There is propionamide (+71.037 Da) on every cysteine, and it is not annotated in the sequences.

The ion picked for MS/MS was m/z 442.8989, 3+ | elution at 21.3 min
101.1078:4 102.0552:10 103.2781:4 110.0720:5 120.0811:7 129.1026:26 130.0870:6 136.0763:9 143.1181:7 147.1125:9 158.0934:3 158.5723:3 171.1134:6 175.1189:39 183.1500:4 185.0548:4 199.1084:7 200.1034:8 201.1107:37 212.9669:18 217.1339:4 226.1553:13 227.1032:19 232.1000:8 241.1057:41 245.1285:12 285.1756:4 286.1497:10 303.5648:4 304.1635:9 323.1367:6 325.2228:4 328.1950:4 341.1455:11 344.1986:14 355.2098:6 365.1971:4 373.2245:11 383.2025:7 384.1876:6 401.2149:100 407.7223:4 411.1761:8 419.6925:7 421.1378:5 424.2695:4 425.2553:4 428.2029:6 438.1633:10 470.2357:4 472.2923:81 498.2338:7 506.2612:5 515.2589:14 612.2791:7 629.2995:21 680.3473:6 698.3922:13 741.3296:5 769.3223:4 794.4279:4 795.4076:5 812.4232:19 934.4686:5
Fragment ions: 175.1189: y1 +R; 304.1635: y2 +E; 401.2149: y3 +P; 201.1107: y3²⁺; 515.2589: y4 +N; 629.2995: y5 +N; 428.2029: y7²⁺ +PE; 226.1553: b2 +KP; 373.2245: b3 +F; 472.2923: b4 +V; 285.1756: b5²⁺ +P; 698.3922: b6 +E; 812.4232: b7 +N; 158.0934: y1-NH3; 286.1497: y2-H2O; 383.2025: y3-H2O; 384.1876: y3-NH3; 498.2338: y4-NH3; 612.2791: y5-NH3; 419.6925: y7-NH3²⁺; 355.2098: b3-H2O; 794.4279: b7-H2O; 795.4076: b7-NH3; 101.1078: a1; 199.1084: internal PE-CO; 217.1339: internal PF-CO; 227.1032: internal PE; 245.1285: internal PF; 323.1367: internal PEN-H2O; 341.1455: internal PEN; 344.1986: internal PFV; 102.0552: imm. E; 120.0811: imm. F
First choice: KPFVPENNPER
Probability: 99%
Molecular formula: C59H91N17O18
Calculated mass: 1325.6728 Da
Explained intensity: 69%
From protein: SURF1-like protein (SURF1, A0AAA9TQL6)
Species: Bos taurus

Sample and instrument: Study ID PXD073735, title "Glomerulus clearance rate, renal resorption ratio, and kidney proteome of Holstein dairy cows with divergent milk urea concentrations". The sample originates from Bos taurus. Recorded for this sample: strain: German Holstein; material: kidney cortex and medulla; medium: total mixed ration, 15% crude protein. Digestion was done with trypsin. The instrument was Q Exactive HF.